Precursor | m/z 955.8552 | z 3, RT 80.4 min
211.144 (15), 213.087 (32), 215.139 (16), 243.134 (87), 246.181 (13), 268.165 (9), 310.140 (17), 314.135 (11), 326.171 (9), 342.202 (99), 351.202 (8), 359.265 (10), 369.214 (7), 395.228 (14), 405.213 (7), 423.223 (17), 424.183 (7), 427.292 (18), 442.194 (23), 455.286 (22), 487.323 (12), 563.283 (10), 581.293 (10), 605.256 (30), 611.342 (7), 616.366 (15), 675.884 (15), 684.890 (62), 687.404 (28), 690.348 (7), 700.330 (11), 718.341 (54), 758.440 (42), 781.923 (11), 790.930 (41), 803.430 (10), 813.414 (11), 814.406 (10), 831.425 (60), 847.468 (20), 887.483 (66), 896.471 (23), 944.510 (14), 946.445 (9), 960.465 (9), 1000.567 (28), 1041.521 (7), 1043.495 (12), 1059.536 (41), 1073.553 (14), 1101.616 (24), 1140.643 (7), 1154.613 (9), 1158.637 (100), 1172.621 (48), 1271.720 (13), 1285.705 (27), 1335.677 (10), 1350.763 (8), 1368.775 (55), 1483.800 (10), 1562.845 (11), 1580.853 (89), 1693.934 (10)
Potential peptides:
* LEVIPDTQYLLPDPIGTLEAAEQLVK [99%]
Mods: none
Chemical formula: C131H213N29O42
Theoretical neutral mass: 2864.5423 Da
Bond coverage: 20 of 25
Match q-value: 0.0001
Source protein: Bifunctional protein ThiO/ThiG (thiO/thiG, Q55710)
Precursor neutral mass: 2864.544 Da
Fragment assignments: 246.181 (y2+), 359.265 (y3+), 487.323 (y4+), 616.366 (y5+), 687.404 (y6+), 758.440 (y7+), 887.483 (y8+), 1000.567 (y9+), 1101.616 (y10+), 1158.637 (y11+), 1271.720 (y12+), 1368.775 (y13+), 684.890 (y13++), 1483.800 (y14+), 1580.853 (y15+), 790.930 (y15++), 1693.934 (y16+), 847.468 (y16++), 243.134 (b2+), 342.202 (b3+), 455.286 (b4+), 896.471 (b8+), 1059.536 (b9+), 1172.621 (b10+), 1285.705 (b11+), 1350.763 (y13-H2O+), 675.884 (y13-H2O++), 1562.845 (y15-H2O+), 781.923 (y15-H2O++), 1041.521 (b9-H2O+), 1154.613 (b10-H2O+), 215.139 (a2+), 427.292 (a4+), 211.144 (int(IP)), 213.087 (int(PD)), 268.165 (int(PIG)), 310.140 (int(PDP)), 314.135 (int(PDT)), 326.171 (int(IPD)), 369.214 (int(PIGT)), 405.213 (int(QYL)), 423.223 (int(LPDP)), 442.194 (int(PDTQ)), 581.293 (int(PDPIGT)), 605.256 (int(PDTQY)), 611.342 (int(PIGTLE)), 718.341 (int(PDTQYL))

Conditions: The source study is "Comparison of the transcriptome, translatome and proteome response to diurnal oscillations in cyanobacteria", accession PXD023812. Sample: Synechocystis sp. PCC 6803 substr. GT-I. The sample: strain: PCC 6803 substrain GT-I; material: cells; medium: BG-11; setting: turbidostat photobioreactor, artificial day-night light regime, 7% CO2. Digestion protease: trypsin. Instrument and fragmentation method: Q Exactive HF, HCD.